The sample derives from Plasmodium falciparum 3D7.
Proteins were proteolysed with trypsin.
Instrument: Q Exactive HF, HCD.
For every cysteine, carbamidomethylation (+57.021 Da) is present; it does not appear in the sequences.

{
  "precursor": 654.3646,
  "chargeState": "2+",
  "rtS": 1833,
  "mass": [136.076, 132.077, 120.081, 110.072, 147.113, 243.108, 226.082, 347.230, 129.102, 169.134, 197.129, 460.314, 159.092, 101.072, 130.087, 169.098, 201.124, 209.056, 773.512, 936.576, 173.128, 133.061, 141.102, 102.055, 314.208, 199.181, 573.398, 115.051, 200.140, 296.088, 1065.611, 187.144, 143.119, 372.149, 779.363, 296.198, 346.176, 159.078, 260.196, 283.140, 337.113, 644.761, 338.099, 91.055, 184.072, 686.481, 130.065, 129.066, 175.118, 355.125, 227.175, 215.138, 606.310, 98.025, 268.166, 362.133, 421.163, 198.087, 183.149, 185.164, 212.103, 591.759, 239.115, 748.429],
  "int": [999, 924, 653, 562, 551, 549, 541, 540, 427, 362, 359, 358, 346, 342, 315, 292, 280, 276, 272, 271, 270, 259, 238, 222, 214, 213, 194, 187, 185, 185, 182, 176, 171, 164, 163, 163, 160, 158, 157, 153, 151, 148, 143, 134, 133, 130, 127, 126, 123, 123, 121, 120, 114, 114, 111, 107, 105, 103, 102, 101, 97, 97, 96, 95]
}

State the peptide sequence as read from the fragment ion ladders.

The neutral mass is 1306.715 Da for the 2+ precursor at m/z 654.3646.

The y series goes from the C-terminus, and its starting value is water plus a proton (19.018):
y1 147.113: +128.095 = K
y2 260.196: +113.083 = L/I
y3 347.230: +87.034 = S
y4 460.314: +113.084 = L/I
y5 573.398: +113.084 = L/I
y6 686.481: +113.083 = L/I
y7 773.512: +87.031 = S
y8 936.576: +163.064 = Y
y9 1065.611: +129.035 = E
From the last y ion up to MH+: 242.11 = a gap that fits E + L/I, or N + Q (order open)

b series, read from the N-terminus, starting from a proton (1.007):
b2 243.108: +242.101 = a gap that fits N + Q (order open)
b3 372.149: +129.041 = E

What the steps support is <gap 242.101>EYSLLLSLK; they leave the rest open. L is written for L/I.

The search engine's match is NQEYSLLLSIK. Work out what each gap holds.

242.101 Da is NQ, whose residues add up to 242.102.
Peptide mass: 1306.713 Da (calculated).

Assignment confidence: 99%
Assigned peaks:
- y1, 147.113
- y2, 260.196
- y3, 347.230
- y4, 460.314
- y5, 573.398
- y6, 686.481
- y7, 773.512
- y8, 936.576
- y9, 1065.611
- b2, 243.108
- b3, 372.149
- y1-H2O, 129.102
- y1-NH3, 130.087
- b2-NH3, 226.082
- b3-NH3, 355.125
- SLL-H2O internal, 296.198
- SLL internal, 314.208
- imm. Q, 101.072
- imm. E, 102.055
- imm. Y, 136.076